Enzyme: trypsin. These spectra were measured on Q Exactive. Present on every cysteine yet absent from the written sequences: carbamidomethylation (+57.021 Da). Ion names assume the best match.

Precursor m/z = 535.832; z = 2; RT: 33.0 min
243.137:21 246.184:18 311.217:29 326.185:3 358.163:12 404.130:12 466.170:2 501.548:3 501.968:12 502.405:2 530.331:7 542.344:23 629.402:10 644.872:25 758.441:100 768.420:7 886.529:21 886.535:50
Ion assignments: 530.331: y4, 629.402: y5, 758.441: y6, 886.535: y7, 358.163: internal EVE
Peptide: ALKEVELLR
Estimated confidence: 0.99
PTMs: none
Elemental formula: C48H87N13O14
Calculated monoisotopic mass: 1069.6495 Da
Intensity explained: 50%
Bond coverage: 4 of 8
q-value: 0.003
Source protein: Dynein regulatory complex subunit 4 (DRC4, Q7XJ96)
Protein positions: 285-293
Species: Chlamydomonas reinhardtii
Precursor neutral mass: 1069.649 Da